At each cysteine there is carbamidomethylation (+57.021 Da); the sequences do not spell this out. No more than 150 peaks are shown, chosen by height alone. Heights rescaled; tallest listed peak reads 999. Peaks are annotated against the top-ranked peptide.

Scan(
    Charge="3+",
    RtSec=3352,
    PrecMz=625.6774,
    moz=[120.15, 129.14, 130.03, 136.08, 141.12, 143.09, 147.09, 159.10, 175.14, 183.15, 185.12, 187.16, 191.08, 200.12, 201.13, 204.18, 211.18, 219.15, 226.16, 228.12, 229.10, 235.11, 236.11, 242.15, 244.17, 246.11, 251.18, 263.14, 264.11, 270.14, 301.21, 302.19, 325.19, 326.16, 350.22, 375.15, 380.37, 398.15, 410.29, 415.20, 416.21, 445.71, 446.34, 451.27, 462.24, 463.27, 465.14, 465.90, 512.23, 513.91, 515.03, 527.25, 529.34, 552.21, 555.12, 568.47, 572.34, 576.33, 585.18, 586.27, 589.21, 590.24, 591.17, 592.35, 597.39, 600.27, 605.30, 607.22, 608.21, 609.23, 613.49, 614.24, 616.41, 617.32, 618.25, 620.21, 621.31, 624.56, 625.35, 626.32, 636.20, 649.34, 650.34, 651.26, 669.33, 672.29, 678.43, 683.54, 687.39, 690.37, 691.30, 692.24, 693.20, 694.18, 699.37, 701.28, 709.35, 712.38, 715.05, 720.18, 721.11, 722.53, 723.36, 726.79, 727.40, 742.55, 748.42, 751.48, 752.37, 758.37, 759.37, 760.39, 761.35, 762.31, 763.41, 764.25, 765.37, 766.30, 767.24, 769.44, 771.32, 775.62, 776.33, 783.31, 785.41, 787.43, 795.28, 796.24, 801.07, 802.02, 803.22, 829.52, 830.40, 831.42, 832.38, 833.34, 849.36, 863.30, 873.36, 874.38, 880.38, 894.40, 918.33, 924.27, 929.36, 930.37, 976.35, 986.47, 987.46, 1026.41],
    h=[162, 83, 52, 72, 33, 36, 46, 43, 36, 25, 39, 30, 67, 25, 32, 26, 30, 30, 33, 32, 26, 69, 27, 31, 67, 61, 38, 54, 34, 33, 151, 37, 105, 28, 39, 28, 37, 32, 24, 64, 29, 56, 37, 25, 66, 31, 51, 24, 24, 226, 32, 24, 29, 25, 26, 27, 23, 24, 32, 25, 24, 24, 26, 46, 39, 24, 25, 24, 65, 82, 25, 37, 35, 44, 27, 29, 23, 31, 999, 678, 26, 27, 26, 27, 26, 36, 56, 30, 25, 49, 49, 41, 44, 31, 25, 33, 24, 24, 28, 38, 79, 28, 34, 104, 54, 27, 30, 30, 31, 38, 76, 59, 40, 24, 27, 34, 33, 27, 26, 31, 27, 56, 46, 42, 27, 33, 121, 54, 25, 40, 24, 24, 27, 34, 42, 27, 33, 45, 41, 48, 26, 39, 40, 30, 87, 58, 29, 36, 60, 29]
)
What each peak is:
147.09 → y1 +K
244.17 → y2 +P
462.24 → y4 +AF
590.24 → y5 +Q
832.38 → y8 +AGN
929.36 → y9 +P
1026.41 → y10 +P
513.91 → y10^2+
763.41 → y15^2+
251.18 → b2 +LH
350.22 → b3 +V
592.35 → b5 +IE
748.42 → b7 +VG
129.14 → y1-H2O
120.15 → F immonium
833.34 → y8 13C
930.37 → y9 13C
Peptide call: LHVIEVGTPPAGNQAFPK
Chance of being right: 0.99
Alternatives: none close
Mods: none
Calculated mass: 1874.0050 Da
Error: +2.8 ppm
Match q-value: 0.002
Protein: Clathrin heavy chain (A0A913Y4L1)
Position in protein: 228-245
Taxon: Exaiptasia diaphana
Order not shown by the fragments: L1-H2, I4-E5, V6-G7, A11-N13, A15-F16

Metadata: The sample was obtained from Exaiptasia diaphana. Sample conditions: material: host tissue fraction (symbionts removed). The sample was digested using trypsin. Mass spectrometer: Orbitrap Fusion Lumos. Fragmentation method: HCD. The fragment scans are low resolution (about ±0.5 m/z).